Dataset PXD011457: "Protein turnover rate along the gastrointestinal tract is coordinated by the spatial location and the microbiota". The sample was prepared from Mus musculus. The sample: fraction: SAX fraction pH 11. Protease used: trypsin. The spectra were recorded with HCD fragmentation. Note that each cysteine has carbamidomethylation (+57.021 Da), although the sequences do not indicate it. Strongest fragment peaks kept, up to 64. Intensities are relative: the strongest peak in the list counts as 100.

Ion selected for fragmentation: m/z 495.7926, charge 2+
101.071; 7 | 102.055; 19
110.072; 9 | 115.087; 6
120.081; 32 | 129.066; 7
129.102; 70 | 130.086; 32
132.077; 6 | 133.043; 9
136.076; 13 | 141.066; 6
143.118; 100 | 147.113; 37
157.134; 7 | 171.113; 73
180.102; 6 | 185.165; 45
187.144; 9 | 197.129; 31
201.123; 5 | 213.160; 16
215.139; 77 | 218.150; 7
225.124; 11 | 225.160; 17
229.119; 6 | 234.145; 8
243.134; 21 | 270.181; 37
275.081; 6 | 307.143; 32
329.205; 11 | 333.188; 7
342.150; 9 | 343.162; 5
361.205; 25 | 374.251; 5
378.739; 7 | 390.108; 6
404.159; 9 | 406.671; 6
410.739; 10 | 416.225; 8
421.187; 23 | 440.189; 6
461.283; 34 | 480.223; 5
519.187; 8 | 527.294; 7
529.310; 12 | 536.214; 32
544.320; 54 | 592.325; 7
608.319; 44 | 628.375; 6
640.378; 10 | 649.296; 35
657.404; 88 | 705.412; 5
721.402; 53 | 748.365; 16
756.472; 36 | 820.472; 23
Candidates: {"GLVLM(ox)SRAK": "99%"}
Molecular formula: C42H79N13O12S
Theoretical neutral mass: 989.5692 Da
Precursor mass error: +1.5 ppm
Cleavages seen: 7 of 8
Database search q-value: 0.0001
Source protein: Calnexin (Canx, P35564)
Protein positions: 120-128
Ion assignments: a2 143.118, y6-CH4SO 657.404, b2 171.113, y1-H2O 129.102, y5-CH4SO 544.320, y6 721.402, y5 608.319, y1 147.113, b3 270.181, y7-CH4SO 756.472, y4 461.283, y1-NH3 130.086, y6²⁺ 361.205, y7 820.472, y6-CH4SO²⁺ 329.205, y7²⁺ 410.739, y2 218.150, y7-CH4SO²⁺ 378.739, y3 374.251, y2-NH3 201.123
Probable co-eluting peptide: ELVLDNCK/2 at m/z 495.75, with b2 243.134, y2 307.143, y3 421.187, y4 536.214, y5 649.296, y6 748.365